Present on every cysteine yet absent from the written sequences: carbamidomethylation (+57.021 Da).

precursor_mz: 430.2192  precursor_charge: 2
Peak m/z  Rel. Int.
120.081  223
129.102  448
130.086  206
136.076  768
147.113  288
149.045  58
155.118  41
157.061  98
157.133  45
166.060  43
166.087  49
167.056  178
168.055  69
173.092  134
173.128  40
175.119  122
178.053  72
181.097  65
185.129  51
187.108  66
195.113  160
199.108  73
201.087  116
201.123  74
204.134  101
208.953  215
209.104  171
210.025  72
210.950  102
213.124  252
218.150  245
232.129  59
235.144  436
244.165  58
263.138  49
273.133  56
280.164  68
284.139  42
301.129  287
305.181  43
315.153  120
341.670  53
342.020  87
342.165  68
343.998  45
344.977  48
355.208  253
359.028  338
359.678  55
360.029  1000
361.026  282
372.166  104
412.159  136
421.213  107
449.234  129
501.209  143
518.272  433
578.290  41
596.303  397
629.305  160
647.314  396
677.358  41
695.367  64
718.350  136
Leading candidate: (+27.99)-LAEYHAK, probable, 85%
PTMs: formylation on the N-terminus | Mass error: +0.3 ppm | Explained intensity: 43% | Stretches of unproven order: none
Fragment assignments: y1-18 (129.102), y1-17 (130.086), immonium Y (136.076), y1 (147.113), a2 (185.129), b2-18 (195.113), y2-17 (201.123), b2 (213.124), y2 (218.150), y5-18(2+) (315.153), b3 (342.165), y3 (355.208), y6(2+) (359.678), internal-YHA (372.166), p-18(2+) (421.213), internal-AEYH (501.209), y4 (518.272), y5-18 (629.305), y5 (647.314), y6 (718.350)

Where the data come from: Origin (species): Homo sapiens. Recorded for this sample: material: cord blood serum; clinical group: HLA-conferred type 1 diabetes risk; time: birth. Digested with trypsin. Precursors were fragmented using HCD; instrument: Q Exactive HF.